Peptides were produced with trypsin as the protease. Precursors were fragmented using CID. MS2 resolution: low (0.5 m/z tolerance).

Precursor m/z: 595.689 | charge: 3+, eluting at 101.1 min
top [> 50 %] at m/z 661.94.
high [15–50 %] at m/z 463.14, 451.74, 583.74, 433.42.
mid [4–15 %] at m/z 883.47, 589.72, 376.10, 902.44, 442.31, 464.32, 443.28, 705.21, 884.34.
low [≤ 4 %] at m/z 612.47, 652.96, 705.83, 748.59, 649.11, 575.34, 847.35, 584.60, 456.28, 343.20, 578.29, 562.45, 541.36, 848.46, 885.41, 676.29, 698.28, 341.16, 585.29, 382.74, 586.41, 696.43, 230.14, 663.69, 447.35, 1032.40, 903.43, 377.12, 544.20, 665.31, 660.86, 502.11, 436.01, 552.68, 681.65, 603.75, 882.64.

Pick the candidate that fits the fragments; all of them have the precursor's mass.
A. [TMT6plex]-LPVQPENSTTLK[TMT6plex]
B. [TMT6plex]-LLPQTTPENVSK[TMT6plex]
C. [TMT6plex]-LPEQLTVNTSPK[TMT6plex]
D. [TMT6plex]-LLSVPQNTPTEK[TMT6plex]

The answer is B.

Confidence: secure
Identified fragments: {"661.94": "b10(2+)", "463.14": "y2", "451.74": "y6(2+)", "433.42": "b6-H2O(2+)", "883.47": "b6", "589.72": "p-H2O(3+)", "376.10": "y1", "902.44": "y6", "442.31": "b6(2+)", "464.32": "y2+i", "884.34": "b6+i", "612.47": "b9(2+)", "652.96": "b10-H2O(2+)", "456.28": "b2", "343.20": "b1", "562.45": "y3", "903.43": "y6+i", "377.12": "y1+i"}